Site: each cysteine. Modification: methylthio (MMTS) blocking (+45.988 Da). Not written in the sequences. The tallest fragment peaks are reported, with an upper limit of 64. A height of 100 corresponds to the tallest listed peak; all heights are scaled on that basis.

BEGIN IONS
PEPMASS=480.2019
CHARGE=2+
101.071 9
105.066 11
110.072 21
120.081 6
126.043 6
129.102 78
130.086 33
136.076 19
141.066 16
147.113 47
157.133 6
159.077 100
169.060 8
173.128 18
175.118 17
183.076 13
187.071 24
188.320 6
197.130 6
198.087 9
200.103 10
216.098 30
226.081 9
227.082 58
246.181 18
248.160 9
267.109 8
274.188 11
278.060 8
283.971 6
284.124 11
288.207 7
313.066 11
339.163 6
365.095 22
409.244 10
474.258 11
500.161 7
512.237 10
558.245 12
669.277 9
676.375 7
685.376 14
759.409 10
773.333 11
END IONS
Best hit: DASQCYVK (high)
Modifications: only the fixed ones
Backbone bonds with an ion: 5 of 7
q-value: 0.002
Protein match: Thioredoxin reductase 2, mitochondrial (TXNRD2, Q9NNW7)
Residues: 442-449
Neutral mass: 958.389 Da
Annotated peaks: 147.11 = y1, 246.18 = y2, 409.24 = y3, 558.25 = y4, 773.33 = y6, 187.07 = b2, 129.10 = y1-H2O, 130.09 = y1-NH3, 669.28 = y5-NH3, 169.06 = b2-H2O, 159.08 = a2, 365.10 = SQC internal, 101.07 = imm. Q, 136.08 = imm. Y

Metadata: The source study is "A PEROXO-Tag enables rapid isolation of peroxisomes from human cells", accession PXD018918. Source organism: Homo sapiens. Experimental condition: strain: HEK293T; material: whole-cell lysate; extract: none (whole-cell digest); pool: Control-PEROXO and HA-PEROXO cells combined, high pH fractionated. Protease: trypsin. Spectra from Q Exactive HF-X.